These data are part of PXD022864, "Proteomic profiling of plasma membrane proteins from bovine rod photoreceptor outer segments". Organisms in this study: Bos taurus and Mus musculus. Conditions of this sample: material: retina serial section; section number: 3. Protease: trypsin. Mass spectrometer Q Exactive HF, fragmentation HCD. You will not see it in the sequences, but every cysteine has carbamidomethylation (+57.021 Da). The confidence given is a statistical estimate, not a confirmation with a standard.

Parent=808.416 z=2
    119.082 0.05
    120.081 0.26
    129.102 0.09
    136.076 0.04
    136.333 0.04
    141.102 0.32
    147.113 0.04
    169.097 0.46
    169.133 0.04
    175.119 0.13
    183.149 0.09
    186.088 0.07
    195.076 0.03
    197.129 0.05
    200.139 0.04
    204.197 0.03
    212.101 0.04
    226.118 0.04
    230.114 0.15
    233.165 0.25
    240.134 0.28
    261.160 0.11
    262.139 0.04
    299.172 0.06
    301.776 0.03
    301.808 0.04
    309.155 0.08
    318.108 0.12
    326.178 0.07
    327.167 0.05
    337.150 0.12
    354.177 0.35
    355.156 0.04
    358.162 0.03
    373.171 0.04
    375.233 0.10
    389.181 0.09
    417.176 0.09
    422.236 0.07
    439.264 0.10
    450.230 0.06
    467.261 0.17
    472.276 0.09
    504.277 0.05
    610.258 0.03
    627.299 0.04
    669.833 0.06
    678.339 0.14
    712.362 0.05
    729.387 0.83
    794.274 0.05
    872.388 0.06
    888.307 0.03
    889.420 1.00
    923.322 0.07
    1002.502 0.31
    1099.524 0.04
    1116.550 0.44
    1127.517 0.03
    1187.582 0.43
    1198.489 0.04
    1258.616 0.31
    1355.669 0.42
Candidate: LFPAANICPQESLR
Match probability: 0.99
PTMs: only the fixed ones | Elemental formula: C71H114N20O21S | Measured neutral mass: 1614.817 Da
Annotation:
    119.082 0.05 ?
    120.081 0.26 immonium F
    129.102 0.09 ?
    136.076 0.04 ?
    136.333 0.04 ?
    141.102 0.32 internal PA-CO
    147.113 0.04 ?
    169.097 0.46 internal PA
    169.133 0.04 ?
    175.119 0.13 y1
    183.149 0.09 ?
    186.088 0.07 internal AN
    195.076 0.03 ?
    197.129 0.05 ?
    200.139 0.04 ?
    204.197 0.03 ?
    212.101 0.04 ?
    226.118 0.04 internal PQ
    230.114 0.15 ?
    233.165 0.25 a2
    240.134 0.28 internal PAA
    261.160 0.11 b2
    262.139 0.04 ?
    299.172 0.06 internal ANI
    301.776 0.03 ?
    301.808 0.04 ?
    309.155 0.08 ?
    318.108 0.12 ?
    326.178 0.07 ?
    327.167 0.05 ?
    337.150 0.12 ?
    354.177 0.35 internal PAAN
    355.156 0.04 ?
    358.162 0.03 ?
    373.171 0.04 ?
    375.233 0.10 y3
    389.181 0.09 ?
    417.176 0.09 ?
    422.236 0.07 ?
    439.264 0.10 ?
    450.230 0.06 ?
    467.261 0.17 internal PAANI
    472.276 0.09 ?
    504.277 0.05 y4
    610.258 0.03 ?
    627.299 0.04 ?
    669.833 0.06 ?
    678.339 0.14 y12 2+
    712.362 0.05 y6-NH3
    729.387 0.83 y6
    794.274 0.05 ?
    872.388 0.06 y7-NH3
    888.307 0.03 ?
    889.420 1.00 y7
    923.322 0.07 ?
    1002.502 0.31 y8
    1099.524 0.04 y9-NH3
    1116.550 0.44 y9
    1127.517 0.03 ?
    1187.582 0.43 y10
    1198.489 0.04 ?
    1258.616 0.31 y11
    1355.669 0.42 y12